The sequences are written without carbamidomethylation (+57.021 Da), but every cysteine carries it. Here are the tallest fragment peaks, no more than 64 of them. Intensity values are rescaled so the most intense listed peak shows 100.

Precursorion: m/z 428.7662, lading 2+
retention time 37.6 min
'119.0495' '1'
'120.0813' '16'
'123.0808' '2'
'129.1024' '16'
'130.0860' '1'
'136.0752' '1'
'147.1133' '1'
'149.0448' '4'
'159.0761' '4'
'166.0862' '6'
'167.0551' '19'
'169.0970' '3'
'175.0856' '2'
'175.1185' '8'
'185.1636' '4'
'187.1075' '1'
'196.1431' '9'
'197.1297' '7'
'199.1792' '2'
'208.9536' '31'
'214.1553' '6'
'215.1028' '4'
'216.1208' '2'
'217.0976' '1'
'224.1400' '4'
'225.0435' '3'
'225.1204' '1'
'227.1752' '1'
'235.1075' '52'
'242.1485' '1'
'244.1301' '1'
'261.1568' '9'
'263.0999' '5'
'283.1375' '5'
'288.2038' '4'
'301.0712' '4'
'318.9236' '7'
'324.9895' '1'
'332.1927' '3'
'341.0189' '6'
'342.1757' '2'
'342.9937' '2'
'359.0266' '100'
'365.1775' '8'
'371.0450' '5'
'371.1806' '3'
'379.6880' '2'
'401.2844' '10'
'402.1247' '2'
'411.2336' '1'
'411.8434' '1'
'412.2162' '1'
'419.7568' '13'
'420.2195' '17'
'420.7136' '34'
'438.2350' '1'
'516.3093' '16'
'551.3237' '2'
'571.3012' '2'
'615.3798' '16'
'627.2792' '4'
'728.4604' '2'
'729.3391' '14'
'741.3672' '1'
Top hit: QLVDILR (high, 99%)
Mods: none; Error: +0.1 ppm; Organism: Bacillus subtilis; Precursor neutral mass: 855.518 Da
Ions assigned: y1 (175.1185), a2 (214.1553), b2-H2O (224.1400), b2-NH3 (225.1204), b2 (242.1485), y2 (288.2038), y3 (401.2844), prec-H2O(2+) (419.7568), b4-H2O (438.2350), y4 (516.3093), b5-H2O (551.3237), y5 (615.3798), y6 (728.4604)

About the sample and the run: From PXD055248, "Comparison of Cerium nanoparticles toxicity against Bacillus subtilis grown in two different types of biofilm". This sample is of Bacillus subtilis origin. The study compares the proteome of Bacillus subtilis grown in two biofilm modes, pellicle biofilm and swarming, and the bacterial response to cerium oxide and SiO2 nanoparticles at high and low concentrations in each mode. Shotgun proteomics was used to find differences linked to growth mode, such as sporulation, and to nanoparticle exposure, such as iron homeostasis. Sample conditions: strain: NCIB3610. The enzyme used for digestion was trypsin. For these measurements the instrument was Q Exactive.